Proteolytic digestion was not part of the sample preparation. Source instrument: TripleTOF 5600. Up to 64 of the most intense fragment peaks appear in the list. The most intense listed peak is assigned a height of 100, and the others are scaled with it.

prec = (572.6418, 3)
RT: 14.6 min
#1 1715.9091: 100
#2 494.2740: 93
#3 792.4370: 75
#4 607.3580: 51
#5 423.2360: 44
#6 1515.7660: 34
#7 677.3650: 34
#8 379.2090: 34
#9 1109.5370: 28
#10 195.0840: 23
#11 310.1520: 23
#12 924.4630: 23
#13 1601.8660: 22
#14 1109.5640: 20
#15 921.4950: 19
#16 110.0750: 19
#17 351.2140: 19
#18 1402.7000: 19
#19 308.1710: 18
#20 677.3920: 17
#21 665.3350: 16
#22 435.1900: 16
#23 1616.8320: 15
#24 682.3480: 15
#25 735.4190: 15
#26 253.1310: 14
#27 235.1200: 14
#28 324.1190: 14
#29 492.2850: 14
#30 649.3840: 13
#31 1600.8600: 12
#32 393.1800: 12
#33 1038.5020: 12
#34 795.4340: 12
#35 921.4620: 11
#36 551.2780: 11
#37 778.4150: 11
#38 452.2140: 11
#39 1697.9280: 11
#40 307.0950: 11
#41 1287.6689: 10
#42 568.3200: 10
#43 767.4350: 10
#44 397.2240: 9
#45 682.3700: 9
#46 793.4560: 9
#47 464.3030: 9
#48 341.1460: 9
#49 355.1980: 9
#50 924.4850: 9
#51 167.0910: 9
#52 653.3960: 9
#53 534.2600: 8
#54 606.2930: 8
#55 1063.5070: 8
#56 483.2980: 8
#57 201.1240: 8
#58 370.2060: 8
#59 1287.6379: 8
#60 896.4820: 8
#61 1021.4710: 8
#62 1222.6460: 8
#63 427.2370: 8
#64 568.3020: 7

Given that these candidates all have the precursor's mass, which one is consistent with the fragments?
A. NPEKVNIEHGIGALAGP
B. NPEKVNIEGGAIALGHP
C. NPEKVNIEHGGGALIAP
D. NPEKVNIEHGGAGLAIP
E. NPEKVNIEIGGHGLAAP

B, peptide NPEKVNIEGGAIALGHP. The counts of b and y ions that match are 10 for A, 18 for B, 10 for C, 10 for D and 10 for E.

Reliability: near certain, 99%
Labelled peaks: 253.1310 [y2], 310.1520 [y3], 423.2360 [y4], 494.2740 [y5], 607.3580 [y6], 735.4190 [y8], 792.4370 [y9], 921.4950 [y10], 1601.8660 [y16], 341.1460 [b3], 235.1200 [b4++], 568.3020 [b5], 682.3480 [b6], 795.4340 [b7], 924.4850 [b8], 1109.5640 [b11], 1222.6460 [b12], 1600.8600 [b16], 324.1190 [b3-NH3], 452.2140 [b4-NH3], 551.2780 [b5-NH3], 665.3350 [b6-NH3], 778.4150 [b7-NH3], 896.4820 [a8], 1715.9091 [prec], 308.1710 [int(LGH)], 355.1980 [int(PEK)], 379.2090 [int(ALGH)]